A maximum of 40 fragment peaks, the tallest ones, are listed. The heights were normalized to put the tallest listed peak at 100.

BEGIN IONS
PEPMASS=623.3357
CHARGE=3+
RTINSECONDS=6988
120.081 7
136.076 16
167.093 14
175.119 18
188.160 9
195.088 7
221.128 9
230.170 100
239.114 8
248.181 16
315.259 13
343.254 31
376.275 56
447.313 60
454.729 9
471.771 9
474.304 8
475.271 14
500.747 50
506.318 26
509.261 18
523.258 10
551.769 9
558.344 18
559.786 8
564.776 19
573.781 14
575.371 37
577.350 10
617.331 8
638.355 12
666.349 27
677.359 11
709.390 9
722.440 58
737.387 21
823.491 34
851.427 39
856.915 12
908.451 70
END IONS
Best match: [+229.1629]-LYC[+57.0215]ANGHTFQAK[+229.1629]
Certainty: very strong
PTMs: a TMT 6/10/11-plex tag on the N-terminus, carbamidomethylation on C3 and a TMT 6/10/11-plex tag on K12; Calculated mass: 1866.9816 Da; Error: +1.9 ppm; Explained intensity: 78%; Bond coverage: 11 of 11; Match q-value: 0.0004; Protein match: Protein kinase C iota type (PRKCI, P41743); Position in protein: 135-146; Observed mass: 1866.985 Da
Assigned peaks: 376.275 y1 | 447.313 y2 | 575.371 y3 | 722.440 y4 | 823.491 y5 | 343.254 b1 | 506.318 b2 | 666.349 b3 | 737.387 b4 | 851.427 b5 | 908.451 b6 | 523.258 b7²⁺ | 573.781 b8²⁺ | 558.344 y3-NH3 | 471.771 y6-H2O²⁺ | 564.776 b8-H2O²⁺ | 315.259 a1 | 638.355 a3 | 709.390 a4 | 617.331 p-H2O³⁺ | 167.093 internal GH-CO | 195.088 internal GH | 239.114 internal HT | 120.081 imm F | 136.076 imm Y | 230.170 tag ion

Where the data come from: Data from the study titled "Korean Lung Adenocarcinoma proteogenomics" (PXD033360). The material is from Homo sapiens. The proteins were cleaved with trypsin. Note that the data were acquired on Q Exactive with HCD fragmentation.